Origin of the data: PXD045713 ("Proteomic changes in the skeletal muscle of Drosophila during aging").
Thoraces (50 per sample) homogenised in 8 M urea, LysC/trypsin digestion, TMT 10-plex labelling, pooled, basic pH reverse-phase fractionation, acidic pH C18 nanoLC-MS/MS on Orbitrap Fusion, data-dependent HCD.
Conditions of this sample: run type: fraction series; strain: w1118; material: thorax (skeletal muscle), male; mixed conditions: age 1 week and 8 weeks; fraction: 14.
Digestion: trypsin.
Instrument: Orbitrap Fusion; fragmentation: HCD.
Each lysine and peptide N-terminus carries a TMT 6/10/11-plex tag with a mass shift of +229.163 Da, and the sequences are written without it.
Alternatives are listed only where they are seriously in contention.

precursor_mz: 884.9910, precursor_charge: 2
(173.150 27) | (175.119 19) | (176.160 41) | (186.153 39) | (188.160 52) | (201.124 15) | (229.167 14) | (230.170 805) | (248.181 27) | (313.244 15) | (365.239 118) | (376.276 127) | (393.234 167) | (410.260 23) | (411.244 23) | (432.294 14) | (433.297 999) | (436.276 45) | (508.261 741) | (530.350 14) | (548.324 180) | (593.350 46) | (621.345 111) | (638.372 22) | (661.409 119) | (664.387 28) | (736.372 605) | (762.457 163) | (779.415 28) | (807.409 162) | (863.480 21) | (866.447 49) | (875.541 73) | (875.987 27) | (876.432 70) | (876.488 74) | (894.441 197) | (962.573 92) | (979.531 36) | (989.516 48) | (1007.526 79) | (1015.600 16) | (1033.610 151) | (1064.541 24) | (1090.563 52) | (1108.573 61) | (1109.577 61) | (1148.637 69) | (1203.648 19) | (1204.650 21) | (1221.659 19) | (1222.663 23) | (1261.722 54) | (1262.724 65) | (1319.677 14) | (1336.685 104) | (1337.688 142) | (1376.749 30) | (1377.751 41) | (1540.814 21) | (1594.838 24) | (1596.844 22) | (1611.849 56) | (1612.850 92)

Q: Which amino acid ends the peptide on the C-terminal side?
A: That is lysine (K).

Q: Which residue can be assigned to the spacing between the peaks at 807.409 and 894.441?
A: gap=87.032; residue=serine (S); residue mass=87.032

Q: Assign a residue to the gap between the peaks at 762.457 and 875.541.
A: That is a gap of 113.084, so it matches leucine or isoleucine (L/I) (residue mass 113.084).

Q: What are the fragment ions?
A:
- y1 +K, 376.276
- y2 +G, 433.297
- y3 +D, 548.324
- y4 +L, 661.409
- y5 +T, 762.457
- y6 +L, 875.541
- y7 +S, 962.573
- y8 +A, 1033.610
- y9 +D, 1148.637
- y10 +I, 1261.722
- y11 +D, 1376.749
- b1 +Y, 393.234
- b2 +D, 508.261
- b3 +I, 621.345
- b4 +D, 736.372
- b5 +A, 807.409
- b6 +S, 894.441
- b7 +L, 1007.526
- b8 +T, 1108.573
- b9 +L, 1221.659
- b10 +D, 1336.685
- y8-H2O, 1015.600
- b6-H2O, 876.432
- b7-H2O, 989.516
- b8-H2O, 1090.563
- b9-H2O, 1203.648
- a1, 365.239
- a3, 593.350
- a5, 779.415
- a6, 866.447
- a7, 979.531
- prec-H2O++, 875.987
- int SL, 201.124
- whole tag, 230.170
- b8 iso1, 1109.577
- b9-H2O iso1, 1204.650
- b9 iso1, 1222.663
- y10 iso1, 1262.724
- b10 iso1, 1337.688
- y11 iso1, 1377.751

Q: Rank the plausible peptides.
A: YDIDASLTLDGK (99%)

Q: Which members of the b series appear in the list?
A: b1, b2, b3, b4, b5, b6, b7, b8, b9 and b10.

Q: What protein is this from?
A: Apolipophorins (apolpp, Q9V496), residues 1469 to 1480.

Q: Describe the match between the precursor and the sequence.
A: The error is +0.8 ppm, given a calculated m/z of 884.9903.